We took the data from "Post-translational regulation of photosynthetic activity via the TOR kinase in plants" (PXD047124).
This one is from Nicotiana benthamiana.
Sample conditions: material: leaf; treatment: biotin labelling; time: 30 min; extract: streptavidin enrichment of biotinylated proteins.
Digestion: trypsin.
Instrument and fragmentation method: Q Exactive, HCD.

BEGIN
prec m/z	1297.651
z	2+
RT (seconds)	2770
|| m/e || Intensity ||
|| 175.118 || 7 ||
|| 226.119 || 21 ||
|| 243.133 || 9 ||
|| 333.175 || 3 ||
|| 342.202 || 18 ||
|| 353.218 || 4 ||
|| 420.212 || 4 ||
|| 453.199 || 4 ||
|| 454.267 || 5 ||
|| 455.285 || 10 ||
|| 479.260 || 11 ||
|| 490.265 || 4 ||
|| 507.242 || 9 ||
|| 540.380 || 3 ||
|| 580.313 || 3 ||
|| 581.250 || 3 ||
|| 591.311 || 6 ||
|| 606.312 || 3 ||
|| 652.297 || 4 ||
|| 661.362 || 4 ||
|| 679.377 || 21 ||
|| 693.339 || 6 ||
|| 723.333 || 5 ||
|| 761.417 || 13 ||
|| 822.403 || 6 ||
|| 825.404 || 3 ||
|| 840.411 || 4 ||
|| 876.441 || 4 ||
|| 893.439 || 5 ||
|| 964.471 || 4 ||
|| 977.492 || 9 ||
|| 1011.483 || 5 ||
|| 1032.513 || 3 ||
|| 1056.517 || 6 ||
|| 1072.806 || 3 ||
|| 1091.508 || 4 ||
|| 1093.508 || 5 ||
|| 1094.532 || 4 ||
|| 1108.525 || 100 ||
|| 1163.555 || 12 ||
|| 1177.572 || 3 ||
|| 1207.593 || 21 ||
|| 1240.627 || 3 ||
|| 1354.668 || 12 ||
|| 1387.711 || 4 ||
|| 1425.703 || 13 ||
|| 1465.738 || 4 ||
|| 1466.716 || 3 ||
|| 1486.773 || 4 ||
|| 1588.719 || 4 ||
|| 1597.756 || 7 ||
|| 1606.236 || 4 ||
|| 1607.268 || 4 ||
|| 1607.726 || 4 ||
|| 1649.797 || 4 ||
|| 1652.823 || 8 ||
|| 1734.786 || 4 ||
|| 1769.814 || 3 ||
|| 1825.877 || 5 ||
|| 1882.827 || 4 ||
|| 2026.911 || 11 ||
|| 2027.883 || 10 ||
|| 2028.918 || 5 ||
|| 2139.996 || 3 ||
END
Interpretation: not identified